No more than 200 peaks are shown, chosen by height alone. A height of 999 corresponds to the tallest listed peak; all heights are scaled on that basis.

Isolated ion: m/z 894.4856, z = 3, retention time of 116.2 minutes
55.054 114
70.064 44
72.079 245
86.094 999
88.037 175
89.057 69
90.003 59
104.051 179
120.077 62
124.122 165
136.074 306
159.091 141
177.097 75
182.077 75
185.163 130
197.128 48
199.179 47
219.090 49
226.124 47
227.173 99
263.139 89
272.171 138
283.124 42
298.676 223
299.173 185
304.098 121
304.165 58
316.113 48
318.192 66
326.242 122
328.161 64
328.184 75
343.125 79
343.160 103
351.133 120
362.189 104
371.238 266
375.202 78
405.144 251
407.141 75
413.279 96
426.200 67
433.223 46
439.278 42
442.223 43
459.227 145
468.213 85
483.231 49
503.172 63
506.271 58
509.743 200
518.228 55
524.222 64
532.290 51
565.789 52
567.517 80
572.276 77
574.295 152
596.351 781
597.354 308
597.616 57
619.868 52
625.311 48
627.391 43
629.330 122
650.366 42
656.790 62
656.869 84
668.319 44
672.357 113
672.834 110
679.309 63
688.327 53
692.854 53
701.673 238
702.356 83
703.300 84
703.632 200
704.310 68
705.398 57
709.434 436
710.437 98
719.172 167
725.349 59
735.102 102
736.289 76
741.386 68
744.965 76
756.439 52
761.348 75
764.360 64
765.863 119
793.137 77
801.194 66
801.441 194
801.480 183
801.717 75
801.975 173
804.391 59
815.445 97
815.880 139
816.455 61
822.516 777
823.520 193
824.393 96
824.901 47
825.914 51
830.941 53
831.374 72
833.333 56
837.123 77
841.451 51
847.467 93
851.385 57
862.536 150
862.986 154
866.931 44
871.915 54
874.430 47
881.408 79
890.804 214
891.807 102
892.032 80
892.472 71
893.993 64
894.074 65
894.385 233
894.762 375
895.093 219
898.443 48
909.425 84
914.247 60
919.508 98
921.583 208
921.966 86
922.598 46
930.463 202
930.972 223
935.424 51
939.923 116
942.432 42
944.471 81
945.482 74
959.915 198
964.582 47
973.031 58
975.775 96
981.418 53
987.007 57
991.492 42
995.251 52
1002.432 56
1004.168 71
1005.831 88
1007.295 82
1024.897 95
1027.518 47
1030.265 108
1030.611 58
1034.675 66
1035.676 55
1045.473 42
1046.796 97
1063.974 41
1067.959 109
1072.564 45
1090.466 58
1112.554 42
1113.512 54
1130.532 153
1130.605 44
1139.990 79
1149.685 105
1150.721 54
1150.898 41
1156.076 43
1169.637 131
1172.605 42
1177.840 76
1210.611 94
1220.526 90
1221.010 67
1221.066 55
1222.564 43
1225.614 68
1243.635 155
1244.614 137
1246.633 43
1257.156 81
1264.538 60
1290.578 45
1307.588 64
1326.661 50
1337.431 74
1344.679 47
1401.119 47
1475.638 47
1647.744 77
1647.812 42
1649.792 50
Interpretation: GFLGQAQLEDALTGMDLVIIPAGVPR, 0.99
Formula: C120H197N31O36S
Calculated monoisotopic mass: 2680.4258 Da
Error: +3.4 ppm
Intensity explained: 34%
Residues whose order the peaks leave open: G1-G4, Q5-A6, D10-A11, G14-M15, P21-G23, P25-R26
Peak identities:
86.094: imm L/I
596.351: y6
822.516: y8
709.434: y7
597.354: y6 isotope
371.238: y3
405.144: TGMD internal
72.079: imm V
298.676: y6^2+
921.583: y9
823.520: y8 isotope
104.051: imm M
1243.635: b12
1130.532: b11
574.295: b6
459.227: MDLV internal
272.171: y2
326.242: LVI internal
1149.685: y11
710.437: y7 isotope
815.445: b8
702.356: b7
944.471: b9
375.202: b4
1647.744: b16
328.184: DLV internal
945.482: b9 isotope
1225.614: b12-18
1034.675: y10
328.161: QAQ internal
816.455: b8 isotope
1035.676: y10 isotope
1113.512: b11-17
1326.661: b13-18
316.113: EDA internal
1344.679: b13
70.064: imm P
1112.554: b11-18

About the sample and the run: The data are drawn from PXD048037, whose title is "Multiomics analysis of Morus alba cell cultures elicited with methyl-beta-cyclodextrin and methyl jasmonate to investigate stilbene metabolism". organism=Morus alba. Recorded for this sample: material: suspension culture cells; extract: total protein, phenol extraction, tryptic digest; treatment: control (unelicited); time: 72 h. Cleaved with trypsin. Data were collected with CID fragmentation on 6550 iFunnel Q-TOF LC/MS.